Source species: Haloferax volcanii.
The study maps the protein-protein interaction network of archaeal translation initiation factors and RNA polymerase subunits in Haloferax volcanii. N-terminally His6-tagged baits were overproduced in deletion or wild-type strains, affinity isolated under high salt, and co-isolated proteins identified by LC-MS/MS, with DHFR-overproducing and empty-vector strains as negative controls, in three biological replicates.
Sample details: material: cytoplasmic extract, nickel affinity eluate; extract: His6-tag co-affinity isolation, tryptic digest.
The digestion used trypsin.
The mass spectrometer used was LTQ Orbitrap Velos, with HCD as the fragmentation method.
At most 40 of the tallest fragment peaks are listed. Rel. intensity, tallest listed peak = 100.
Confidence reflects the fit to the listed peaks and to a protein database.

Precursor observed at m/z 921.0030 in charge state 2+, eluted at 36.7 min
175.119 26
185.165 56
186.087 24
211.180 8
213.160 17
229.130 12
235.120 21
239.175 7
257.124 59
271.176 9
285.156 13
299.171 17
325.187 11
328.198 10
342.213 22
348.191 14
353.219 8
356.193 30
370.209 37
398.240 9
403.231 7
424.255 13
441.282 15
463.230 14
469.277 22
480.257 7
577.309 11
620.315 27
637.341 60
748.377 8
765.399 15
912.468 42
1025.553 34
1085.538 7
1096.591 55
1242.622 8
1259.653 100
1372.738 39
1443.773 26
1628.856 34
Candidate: VIGGAAIYALFQPHLDR, probability 99%
PTMs: none
Chemical formula: C86H133N23O22
Calculated mass: 1839.9996 Da
Mass error: -4.4 ppm
Matched intensity: 79%
Backbone bonds with an ion: 11 of 16
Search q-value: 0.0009
From protein: Dihydrofolate reductase HdrA (hdrA, P15093)
Residues: 99-115
Termini: one end was not made by the enzyme
Fragment matches:
175.119 26 y1
185.165 56 a2
186.087 24 internal-GGA
211.180 8 ?
213.160 17 b2
229.130 12 ?
235.120 21 internal-PH
239.175 7 ?
257.124 59 internal-GGAA
271.176 9 ?
285.156 13 ?
299.171 17 internal-IGGA
325.187 11 ?
328.198 10 ?
342.213 22 ?
348.191 14 internal-AIY
353.219 8 ?
356.193 30 ?
370.209 37 ?
398.240 9 b5
403.231 7 y3
424.255 13 ?
441.282 15 a6
463.230 14 internal-PHLD
469.277 22 b6
480.257 7 ?
577.309 11 ?
620.315 27 y5-NH3
637.341 60 y5
748.377 8 y6-NH3
765.399 15 y6
912.468 42 y7
1025.553 34 y8
1085.538 7 ?
1096.591 55 y9
1242.622 8 y10-NH3
1259.653 100 y10
1372.738 39 y11
1443.773 26 y12
1628.856 34 y15